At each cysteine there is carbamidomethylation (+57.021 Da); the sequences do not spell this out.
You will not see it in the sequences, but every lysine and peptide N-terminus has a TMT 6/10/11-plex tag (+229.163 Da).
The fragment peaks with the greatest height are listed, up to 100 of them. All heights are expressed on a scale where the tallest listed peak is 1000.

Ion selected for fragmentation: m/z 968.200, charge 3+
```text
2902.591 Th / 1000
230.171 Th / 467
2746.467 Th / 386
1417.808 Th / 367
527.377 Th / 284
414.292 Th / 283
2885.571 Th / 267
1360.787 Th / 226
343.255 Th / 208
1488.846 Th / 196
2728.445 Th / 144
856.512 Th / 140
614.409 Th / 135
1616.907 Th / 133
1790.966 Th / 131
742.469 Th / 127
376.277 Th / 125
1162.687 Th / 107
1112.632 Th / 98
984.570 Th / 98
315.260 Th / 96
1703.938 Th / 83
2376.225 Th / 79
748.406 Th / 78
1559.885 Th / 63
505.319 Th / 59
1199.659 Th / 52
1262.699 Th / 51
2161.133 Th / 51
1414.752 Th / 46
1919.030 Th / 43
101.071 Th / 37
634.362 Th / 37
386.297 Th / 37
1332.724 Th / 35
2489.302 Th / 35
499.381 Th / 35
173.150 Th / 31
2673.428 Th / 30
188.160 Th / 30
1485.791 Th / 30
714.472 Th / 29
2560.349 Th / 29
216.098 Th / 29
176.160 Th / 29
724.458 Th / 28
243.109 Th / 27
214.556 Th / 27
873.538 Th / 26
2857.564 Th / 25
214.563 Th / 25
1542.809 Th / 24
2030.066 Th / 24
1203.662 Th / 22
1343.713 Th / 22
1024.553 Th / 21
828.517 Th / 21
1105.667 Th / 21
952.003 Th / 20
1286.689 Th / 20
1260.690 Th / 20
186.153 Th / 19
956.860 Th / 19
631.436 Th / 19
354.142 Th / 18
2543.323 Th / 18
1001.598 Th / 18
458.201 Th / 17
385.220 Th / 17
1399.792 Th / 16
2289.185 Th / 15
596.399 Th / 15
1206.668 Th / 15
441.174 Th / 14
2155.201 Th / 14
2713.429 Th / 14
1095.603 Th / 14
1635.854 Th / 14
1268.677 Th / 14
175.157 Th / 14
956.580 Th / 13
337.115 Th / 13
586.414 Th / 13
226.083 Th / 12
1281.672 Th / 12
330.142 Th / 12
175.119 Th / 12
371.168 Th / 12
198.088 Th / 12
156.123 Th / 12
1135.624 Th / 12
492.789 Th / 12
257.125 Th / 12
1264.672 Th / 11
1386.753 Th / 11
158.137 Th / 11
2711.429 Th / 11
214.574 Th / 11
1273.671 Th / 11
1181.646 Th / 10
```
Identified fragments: 376.277 -> y1, 505.319 -> y2, 634.362 -> y3, 748.406 -> y4, 1105.667 -> y5, 1162.687 -> y6, 1360.787 -> y8, 1417.808 -> y9, 1488.846 -> y10, 1559.885 -> y11, 1616.907 -> y12, 1703.938 -> y13, 1790.966 -> y14, 1919.030 -> y15, 2161.133 -> y17, 2289.185 -> y18, 2376.225 -> y19, 2489.302 -> y20, 2560.349 -> y21, 343.255 -> b1, 414.292 -> b2, 527.377 -> b3, 614.409 -> b4, 742.469 -> b5, 856.512 -> b6, 984.570 -> b7, 1112.632 -> b8, 1199.659 -> b9, 1286.689 -> b10, 1343.713 -> b11, 1414.752 -> b12, 1485.791 -> b13, 1542.809 -> b14, 2155.201 -> b18, 1399.792 -> y9-18, 2030.066 -> y16-17, 2543.323 -> y21-17, 596.399 -> b4-18, 724.458 -> b5-18, 1095.603 -> b8-17, 1181.646 -> b9-18, 1268.677 -> b10-18, 315.260 -> a1, 386.297 -> a2, 499.381 -> a3, 586.414 -> a4, 714.472 -> a5, 828.517 -> a6, 956.580 -> a7, 1386.753 -> a12, 2902.591 -> p, 198.088 -> internal SQ-18, 216.098 -> internal SQ, 243.109 -> internal QN, 257.125 -> internal QQ, 330.142 -> internal SQN, 371.168 -> internal QNQ, 458.201 -> internal SQNQ, 101.071 -> imm(Q), 230.171 -> whole tag
Top hit: LALSQNQQSSGAAGPTGKNEEK
Reliability: 99%
Elemental formula: C114[13C]12H211N32[15N]3O42
Intensity explained: 78%
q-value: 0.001
Source protein: Luc7-like protein 3 (LUC7L3, O95232)
Species: Homo sapiens
Order not shown by the fragments: P15-T16

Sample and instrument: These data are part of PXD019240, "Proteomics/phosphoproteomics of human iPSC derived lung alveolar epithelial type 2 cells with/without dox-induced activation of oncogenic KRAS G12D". The sample comes from Homo sapiens. Sample conditions: strain: iPSC line with NKX2-1 GFP and SFTPC tdTomato reporters; material: iPSC-derived alveolar epithelial type 2 cells; genotype: doxycycline-inducible KRAS G12D in AAVS1; extract: whole proteome; tmt mix: doxycycline vs vehicle. Enzyme: trypsin. Measured on Q Exactive HF-X. Multiply charged fragments may be listed at their singly charged m/z, since the data were charge-deconvoluted.